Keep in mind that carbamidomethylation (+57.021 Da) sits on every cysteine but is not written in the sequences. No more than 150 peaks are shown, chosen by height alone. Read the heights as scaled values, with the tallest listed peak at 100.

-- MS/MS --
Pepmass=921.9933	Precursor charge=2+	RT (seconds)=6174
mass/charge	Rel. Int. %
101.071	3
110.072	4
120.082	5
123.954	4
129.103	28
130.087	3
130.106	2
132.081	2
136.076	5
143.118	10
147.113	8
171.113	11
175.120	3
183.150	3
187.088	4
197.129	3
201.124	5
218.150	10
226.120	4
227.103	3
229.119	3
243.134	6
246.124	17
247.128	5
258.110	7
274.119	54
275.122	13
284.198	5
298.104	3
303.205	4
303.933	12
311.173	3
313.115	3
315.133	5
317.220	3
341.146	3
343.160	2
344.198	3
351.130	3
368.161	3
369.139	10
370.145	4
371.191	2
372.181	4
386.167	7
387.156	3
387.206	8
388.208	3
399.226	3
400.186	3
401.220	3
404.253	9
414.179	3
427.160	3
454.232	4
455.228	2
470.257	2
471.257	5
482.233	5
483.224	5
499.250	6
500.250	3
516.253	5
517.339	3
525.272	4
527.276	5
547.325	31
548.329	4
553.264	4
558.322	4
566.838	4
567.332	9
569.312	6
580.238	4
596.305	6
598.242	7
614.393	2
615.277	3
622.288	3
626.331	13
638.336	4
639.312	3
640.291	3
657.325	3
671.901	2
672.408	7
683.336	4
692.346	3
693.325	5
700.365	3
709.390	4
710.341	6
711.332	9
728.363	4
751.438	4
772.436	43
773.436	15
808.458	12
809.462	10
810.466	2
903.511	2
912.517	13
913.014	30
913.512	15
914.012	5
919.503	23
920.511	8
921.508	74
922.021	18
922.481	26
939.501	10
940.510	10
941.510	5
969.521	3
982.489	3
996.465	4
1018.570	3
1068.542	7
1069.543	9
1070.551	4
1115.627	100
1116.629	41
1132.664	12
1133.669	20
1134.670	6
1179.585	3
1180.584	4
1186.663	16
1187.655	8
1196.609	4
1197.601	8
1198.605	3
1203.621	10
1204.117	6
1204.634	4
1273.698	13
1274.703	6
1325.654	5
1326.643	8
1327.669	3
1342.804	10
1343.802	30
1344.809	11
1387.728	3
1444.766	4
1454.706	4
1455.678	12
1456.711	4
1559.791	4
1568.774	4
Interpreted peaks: y1 (147.113) | y3 (303.205) | y5 (547.325) | y7 (772.436) | y8 (919.503) | y9 (1018.570) | y10 (1115.627) | y10(2+) (558.322) | y11 (1186.663) | y12 (1273.698) | y13 (1387.728) | y14 (1444.766) | y15 (1559.791) | b2 (171.113) | b3 (284.198) | b4 (399.226) | b7 (657.325) | b8 (728.363) | y1-18 (129.103) | y1-17 (130.087) | b6-17 (553.264) | b7-18 (639.312) | b7-17 (640.291) | b8-18 (710.341) | b8-17 (711.332) | a2 (143.118) | a8 (700.365) | internal PVF (344.198) | internal LDGN (400.186) | internal PFGV (401.220) | internal PVFPQ (569.312) | internal PQPFGV (626.331) | Imm-Q (101.071) | Imm-F (120.082) | y1-18 13C (130.106) | y5 13C (548.329) | y7 13C (773.436) | y8 13C (920.511) | y10 13C (1116.629) | y12 13C (1274.703)
Proposed sequence: GILDGNSAPVFPQPFGVK (confident, 99%)
Modifications: none
Matched intensity: 37%
Backbone bonds with an ion: 13 of 17
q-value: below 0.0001
Taxon: Mus musculus
Observed mass: 1841.972 Da
Probably co-isolated: SWIEEQEMGSFLSVAK, 2+, precursor 920.94. Ions: y2 (218.150) | b2 (274.119) | y3 (317.220) | b3 (387.206) | y4 (404.253) | y5 (517.339) | y7 (751.438) | y8 (808.458) | y9 (939.501) | y10 (1068.542) | y11 (1196.609)

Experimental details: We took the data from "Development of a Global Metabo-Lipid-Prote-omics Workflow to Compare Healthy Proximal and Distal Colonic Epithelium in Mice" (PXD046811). The biological source of the sample is Mus musculus. Digested with trypsin. Fragmentation was carried out by HCD, with Q Exactive HF-X as the instrument.